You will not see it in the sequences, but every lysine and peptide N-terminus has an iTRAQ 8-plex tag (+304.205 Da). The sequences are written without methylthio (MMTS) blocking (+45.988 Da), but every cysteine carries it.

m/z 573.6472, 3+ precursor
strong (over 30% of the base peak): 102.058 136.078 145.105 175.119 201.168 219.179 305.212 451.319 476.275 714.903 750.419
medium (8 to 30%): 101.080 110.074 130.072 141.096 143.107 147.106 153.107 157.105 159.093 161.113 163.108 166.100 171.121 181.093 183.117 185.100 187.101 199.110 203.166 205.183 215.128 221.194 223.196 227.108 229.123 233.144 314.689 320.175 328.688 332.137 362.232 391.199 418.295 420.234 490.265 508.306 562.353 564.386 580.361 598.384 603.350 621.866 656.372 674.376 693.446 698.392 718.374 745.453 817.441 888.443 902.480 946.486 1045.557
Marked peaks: 476.275 b2 | 175.119 y1 | 305.212 intact tag | 946.486 y8 | 656.372 b4-H2O | 718.374 y6 | 603.350 y5 | 1045.557 y9 | 817.441 y7 | 362.232 b1 | 902.480 b6 | 490.265 y4 | 391.199 y3 | 674.376 b4
Best match: GNPTVEVDLVTDR (0.99)
Chemical formula: C66[13C]7H123N20[15N]O26 | Precursor mass error: +2.6 ppm | Matched intensity: 22% | Order taken from the database: P3-T4, T11-D12

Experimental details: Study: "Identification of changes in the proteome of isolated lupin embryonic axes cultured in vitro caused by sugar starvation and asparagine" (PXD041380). Species in the dataset: Lupinus albus and Lupinus mutabilis. Recorded for this sample: material: embryonic axes; time: 96 h in vitro culture; medium: Heller medium. Peptides were generated by digestion with trypsin. Acquired on Q Exactive.